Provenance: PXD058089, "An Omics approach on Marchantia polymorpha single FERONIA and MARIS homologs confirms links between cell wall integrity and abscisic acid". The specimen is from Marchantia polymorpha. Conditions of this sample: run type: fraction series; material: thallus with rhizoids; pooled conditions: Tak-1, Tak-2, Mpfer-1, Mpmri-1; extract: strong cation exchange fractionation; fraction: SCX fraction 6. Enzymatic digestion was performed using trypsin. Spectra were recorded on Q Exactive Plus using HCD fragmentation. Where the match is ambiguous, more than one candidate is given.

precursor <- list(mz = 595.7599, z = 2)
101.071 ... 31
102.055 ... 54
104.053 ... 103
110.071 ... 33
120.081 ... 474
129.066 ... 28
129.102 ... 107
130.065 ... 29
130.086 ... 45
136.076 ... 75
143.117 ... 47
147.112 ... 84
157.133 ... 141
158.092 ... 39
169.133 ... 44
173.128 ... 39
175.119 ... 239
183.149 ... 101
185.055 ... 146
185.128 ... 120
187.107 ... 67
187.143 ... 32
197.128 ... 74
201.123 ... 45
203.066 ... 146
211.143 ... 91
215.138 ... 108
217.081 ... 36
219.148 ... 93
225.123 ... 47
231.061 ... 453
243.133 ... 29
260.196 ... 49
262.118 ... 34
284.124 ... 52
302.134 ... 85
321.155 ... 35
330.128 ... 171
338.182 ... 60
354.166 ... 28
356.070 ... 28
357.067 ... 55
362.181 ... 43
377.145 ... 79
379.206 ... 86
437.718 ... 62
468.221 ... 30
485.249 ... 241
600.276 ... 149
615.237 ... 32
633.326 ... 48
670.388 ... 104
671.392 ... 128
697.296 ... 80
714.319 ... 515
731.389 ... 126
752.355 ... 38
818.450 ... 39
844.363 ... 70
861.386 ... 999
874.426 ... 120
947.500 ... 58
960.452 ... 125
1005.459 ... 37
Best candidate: DDVFNDFYR
Probability correct: 99%
Modifications: none; Calculated monoisotopic mass: 1189.5040 Da; Intensity explained: 58%; Bond coverage: 7 of 8; Protein: Alpha-1,4 glucan phosphorylase (AXG93_4145s1050, A0A176WM91); Residues: 574-582; Taxon: Marchantia polymorpha; Measured neutral mass: 1189.505 Da
Fragment annotation:
ion	m/z
y1 +R	175.119
y2 +Y	338.182
y3 +F	485.249
y4 +D	600.276
y5 +N	714.319
y6 +F	861.386
y7 +V	960.452
b2 +DD	231.061
b3 +V	330.128
y1-NH3	158.092
y2-NH3	321.155
y3-NH3	468.221
y5-NH3	697.296
y6-NH3	844.363
a2	203.066
a3	302.134
int FN	262.118
int FND	377.145
imm(F)	120.081
imm(Y)	136.076